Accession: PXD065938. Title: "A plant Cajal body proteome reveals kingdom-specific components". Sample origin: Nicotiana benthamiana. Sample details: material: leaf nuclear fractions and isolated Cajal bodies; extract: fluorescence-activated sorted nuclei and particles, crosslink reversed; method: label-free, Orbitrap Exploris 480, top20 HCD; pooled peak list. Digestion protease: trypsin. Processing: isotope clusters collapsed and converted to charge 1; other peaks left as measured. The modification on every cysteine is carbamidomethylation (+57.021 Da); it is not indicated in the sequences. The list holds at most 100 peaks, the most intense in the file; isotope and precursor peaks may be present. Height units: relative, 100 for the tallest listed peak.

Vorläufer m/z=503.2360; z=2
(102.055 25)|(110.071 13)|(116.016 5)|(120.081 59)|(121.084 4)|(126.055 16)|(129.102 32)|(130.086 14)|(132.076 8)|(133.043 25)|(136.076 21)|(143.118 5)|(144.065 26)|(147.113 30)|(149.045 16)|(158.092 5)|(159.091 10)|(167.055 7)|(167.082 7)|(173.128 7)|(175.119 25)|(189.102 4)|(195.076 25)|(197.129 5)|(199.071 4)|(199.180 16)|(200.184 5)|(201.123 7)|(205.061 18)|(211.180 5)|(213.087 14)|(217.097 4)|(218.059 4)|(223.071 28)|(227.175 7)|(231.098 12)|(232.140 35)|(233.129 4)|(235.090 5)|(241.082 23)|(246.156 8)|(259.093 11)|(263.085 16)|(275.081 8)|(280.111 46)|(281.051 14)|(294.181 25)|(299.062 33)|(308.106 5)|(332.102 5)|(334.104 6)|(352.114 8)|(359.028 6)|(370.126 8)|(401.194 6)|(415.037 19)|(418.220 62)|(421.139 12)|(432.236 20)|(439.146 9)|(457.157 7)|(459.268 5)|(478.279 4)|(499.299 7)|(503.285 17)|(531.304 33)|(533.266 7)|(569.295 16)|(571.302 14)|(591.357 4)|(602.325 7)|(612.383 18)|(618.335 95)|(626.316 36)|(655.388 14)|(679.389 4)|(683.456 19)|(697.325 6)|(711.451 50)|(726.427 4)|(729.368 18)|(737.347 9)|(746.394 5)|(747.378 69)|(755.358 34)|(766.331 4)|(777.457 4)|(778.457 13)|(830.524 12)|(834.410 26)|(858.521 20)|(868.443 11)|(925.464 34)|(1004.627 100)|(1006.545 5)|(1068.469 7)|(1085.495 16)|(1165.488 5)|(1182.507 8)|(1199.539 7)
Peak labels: 102.055 [immonium E], 144.065 [a1], 158.092 [y1-NH3], 159.091 [immonium W], 175.119 [y1], 231.098 [a2], 232.140 [y2], 241.082 [b2-H2O], 259.093 [b2], 370.126 [b3-H2O], 401.194 [y3-NH3], 418.220 [y3], 457.157 [b4-H2O], 531.304 [y4], 618.335 [y5], 729.368 [y6-H2O], 747.378 [y6], 834.410 [y7]
Possible identities:
1. [Acetyl]-ESESLWGR, probable
Modified residues: acetylation on the N-terminus
Formula: C43H64N12O16
Calculated mass: 1004.4563 Da
Intensity explained: 29%
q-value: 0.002
Precursor neutral mass: 1004.457 Da